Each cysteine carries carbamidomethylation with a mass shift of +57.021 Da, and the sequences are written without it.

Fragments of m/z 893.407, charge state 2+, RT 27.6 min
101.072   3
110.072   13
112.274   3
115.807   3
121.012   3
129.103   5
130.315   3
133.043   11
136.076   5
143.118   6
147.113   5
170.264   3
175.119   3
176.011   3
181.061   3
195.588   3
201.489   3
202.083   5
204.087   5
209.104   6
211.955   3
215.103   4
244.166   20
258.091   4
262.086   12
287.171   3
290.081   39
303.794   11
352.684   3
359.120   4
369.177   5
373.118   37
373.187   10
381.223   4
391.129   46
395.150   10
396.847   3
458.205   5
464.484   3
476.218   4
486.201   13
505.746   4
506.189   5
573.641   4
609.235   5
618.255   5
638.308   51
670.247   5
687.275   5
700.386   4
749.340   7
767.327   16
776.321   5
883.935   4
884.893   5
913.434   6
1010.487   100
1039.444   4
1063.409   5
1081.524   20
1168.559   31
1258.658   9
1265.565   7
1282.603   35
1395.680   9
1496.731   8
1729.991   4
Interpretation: CETINSAPFQPCHPK
P(correct): 99%
Modifications: only the fixed ones
Monoisotopic mass: 1784.7974 Da
Matched intensity: 78%
Backbone bonds with an ion: 11 of 14
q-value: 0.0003
Protein match: Mucin-5AC-like (LOC116293413, A0A6P8HLS4)
Protein positions: 753-767
Order not fixed by the main ion series: C1-E2, F9-Q10, P11-C12
Assigned peaks:
101.072 → imm(Q)
110.072 → imm(H)
129.103 → y1-H2O+
133.043 → a1+
147.113 → y1+
202.083 → internal NS
244.166 → y2+
258.091 → internal PC
262.086 → a2+
290.081 → b2+
373.118 → b3-H2O+
373.187 → internal PFQ
381.223 → y3+
391.129 → b3+
395.150 → internal PCH
486.201 → b4-H2O+
505.746 → y8++
618.255 → b5+
638.308 → y5+
687.275 → b6-H2O+
749.340 → y6-NH3+
767.327 → internal PFQPCH
776.321 → b7+
884.893 → precursor-NH3++
913.434 → y7+
1010.487 → y8+
1081.524 → y9+
1168.559 → y10+
1265.565 → y11-NH3+
1282.603 → y11+
1395.680 → y12+
1496.731 → y13+

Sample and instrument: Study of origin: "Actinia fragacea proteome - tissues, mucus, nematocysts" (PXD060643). The analysed material came from Actinia fragacea. The sample: extract: SDT buffer protein extract, trypsin digest. Proteolytic enzyme: trypsin. Note that the data were acquired on Q Exactive HF with HCD fragmentation.